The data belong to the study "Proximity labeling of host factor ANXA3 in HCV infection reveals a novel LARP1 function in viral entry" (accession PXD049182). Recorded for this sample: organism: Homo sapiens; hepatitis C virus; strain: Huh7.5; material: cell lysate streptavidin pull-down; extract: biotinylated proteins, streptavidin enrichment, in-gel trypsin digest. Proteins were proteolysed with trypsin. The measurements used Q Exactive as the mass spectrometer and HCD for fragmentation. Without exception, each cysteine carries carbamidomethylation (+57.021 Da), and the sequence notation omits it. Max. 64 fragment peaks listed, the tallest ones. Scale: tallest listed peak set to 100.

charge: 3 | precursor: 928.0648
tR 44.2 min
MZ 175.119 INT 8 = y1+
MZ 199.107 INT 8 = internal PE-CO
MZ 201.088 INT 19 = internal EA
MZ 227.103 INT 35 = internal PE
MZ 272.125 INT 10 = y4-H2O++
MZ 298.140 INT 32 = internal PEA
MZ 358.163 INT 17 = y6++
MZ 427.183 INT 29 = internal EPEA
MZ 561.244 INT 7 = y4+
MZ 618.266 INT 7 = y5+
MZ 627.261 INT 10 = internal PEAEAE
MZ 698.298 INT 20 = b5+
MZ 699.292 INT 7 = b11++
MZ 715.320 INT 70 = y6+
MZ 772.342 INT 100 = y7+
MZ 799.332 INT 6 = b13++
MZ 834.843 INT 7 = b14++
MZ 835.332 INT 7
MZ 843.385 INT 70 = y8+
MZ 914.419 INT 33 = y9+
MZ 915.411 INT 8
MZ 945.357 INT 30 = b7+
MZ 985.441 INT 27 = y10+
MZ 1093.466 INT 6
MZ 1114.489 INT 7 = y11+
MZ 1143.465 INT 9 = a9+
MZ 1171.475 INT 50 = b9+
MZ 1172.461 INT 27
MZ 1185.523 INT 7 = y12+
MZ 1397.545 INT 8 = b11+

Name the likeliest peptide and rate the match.
RFSFCCSPEPEAEAEAAAGPGPCER [near certain, 99%]

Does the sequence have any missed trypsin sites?
No cut occurred after R1, so the count is 1.